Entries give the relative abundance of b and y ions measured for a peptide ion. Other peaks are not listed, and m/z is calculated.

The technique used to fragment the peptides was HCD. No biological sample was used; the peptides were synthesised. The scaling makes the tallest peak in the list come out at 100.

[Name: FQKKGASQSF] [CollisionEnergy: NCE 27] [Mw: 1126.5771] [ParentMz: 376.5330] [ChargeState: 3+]
166.086; 100.0 y1
253.118; 21.3 y2
266.666; 0.9 b4++
276.134; 30.9 b2
330.695; 1.9 b6++
374.211; 12.2 b7++
404.229; 1.0 b3
438.240; 22.7 b8++
481.756; 13.5 b9++
490.762; 1.8 y9++
532.324; 0.6 b4
589.346; 0.6 b5
660.383; 4.8 b6
747.415; 3.7 b7
875.473; 0.5 b8
END

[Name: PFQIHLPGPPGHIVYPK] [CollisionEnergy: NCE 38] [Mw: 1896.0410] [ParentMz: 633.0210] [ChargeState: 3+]
147.113; 31.0 y1
244.166; 93.4 y2
245.128; 32.4 b2
312.169; 29.4 b5++
368.711; 10.4 b6++
373.187; 100.0 b3
378.724; 2.6 y6++
407.229; 28.7 y3
407.235; 28.7 y7++
445.748; 7.6 b8++
455.761; 10.9 y8++
486.271; 32.7 b4
494.274; 2.9 b9++
504.287; 40.1 y9++
506.297; 10.8 y4
532.798; 2.6 y10++
571.311; 3.1 b11++
581.324; 6.1 y11++
619.381; 7.8 y5
623.330; 52.6 b5
639.841; 18.2 b12++
696.383; 6.2 b13++
736.414; 44.9 b6
756.440; 10.4 y6
813.462; 6.3 y7
890.488; 23.1 b8
910.515; 30.0 y8
1007.567; 15.5 y9
1064.589; 9.5 y10
1141.615; 6.9 b11
1161.641; 23.7 y11
END

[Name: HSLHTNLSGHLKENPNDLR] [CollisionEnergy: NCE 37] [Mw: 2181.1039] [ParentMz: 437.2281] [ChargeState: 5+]
175.119; 28.2 y1
225.098; 21.3 b2
238.124; 14.7 b4++
288.203; 100.0 y2
288.648; 7.6 b5++
307.666; 9.7 y5++
338.182; 14.7 b3
345.670; 20.4 b6++
362.181; 4.2 b10+++
399.876; 2.9 b11+++
402.212; 4.2 b7++
403.230; 27.4 y3
445.728; 2.8 b8++
474.238; 7.6 b9++
475.241; 10.0 b4
485.588; 1.4 b13+++
517.273; 23.6 y4
542.768; 14.5 b10++
576.289; 2.3 b5
599.310; 3.4 b11++
614.326; 6.4 y5
690.332; 4.9 b6
690.355; 4.9 y12++
728.369; 2.6 y6
803.416; 1.8 b7
857.411; 2.5 y7
890.448; 2.6 b8
947.469; 7.6 b9
985.506; 1.6 y8
END

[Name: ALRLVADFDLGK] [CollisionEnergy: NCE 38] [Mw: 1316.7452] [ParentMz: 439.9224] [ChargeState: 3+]
147.113; 29.6 y1
171.118; 9.5 b3++
185.128; 9.5 b2
204.134; 100.0 y2
277.195; 1.3 b5++
290.160; 1.3 y5++
317.218; 79.7 y3
341.230; 92.9 b3
432.245; 42.6 y4
454.314; 45.6 b4
553.382; 52.5 b5
567.319; 2.2 y10++
579.314; 28.6 y5
623.861; 1.1 y11++
624.419; 14.7 b6
694.341; 21.1 y6
739.446; 43.6 b7
765.378; 13.2 y7
864.446; 0.9 y8
886.515; 0.9 b8
1001.541; 2.7 b9
END

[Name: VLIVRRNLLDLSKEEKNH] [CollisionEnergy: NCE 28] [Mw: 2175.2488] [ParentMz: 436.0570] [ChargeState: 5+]
156.077; 100.0 y1
213.160; 16.3 b2
264.132; 8.5 y4++
270.120; 16.2 y2
328.654; 7.5 y5++
328.842; 4.7 y8+++
392.701; 9.5 y6++
398.215; 11.5 y3
482.824; 11.0 b8++
492.759; 30.4 y8++
527.257; 21.2 y4
550.273; 18.8 y9++
596.880; 52.0 b10++
617.678; 5.3 y15+++
636.386; 8.0 b16+++
656.300; 31.0 y5
696.938; 5.7 b12++
END

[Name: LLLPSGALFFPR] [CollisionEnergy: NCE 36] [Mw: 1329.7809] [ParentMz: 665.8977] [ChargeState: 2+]
175.119; 2.5 y1
227.175; 57.2 b2
272.172; 7.8 y2
340.259; 2.3 b3
419.240; 6.9 y3
496.272; 16.0 y9++
552.814; 1.2 y10++
566.309; 14.0 y4
679.393; 12.8 y5
750.430; 4.7 y6
807.451; 29.2 y7
894.483; 47.3 y8
991.536; 100.0 y9
1104.620; 10.3 y10
1217.704; 1.1 y11
END

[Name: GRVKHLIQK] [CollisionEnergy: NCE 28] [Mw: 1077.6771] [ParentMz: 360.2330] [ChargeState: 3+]
147.113; 45.5 y1
275.171; 34.2 y2
319.703; 73.1 y5++
346.222; 100.0 b6++
388.255; 41.3 y3
402.764; 73.9 b7++
441.293; 75.0 b4
501.340; 52.8 y4
578.352; 44.9 b5
END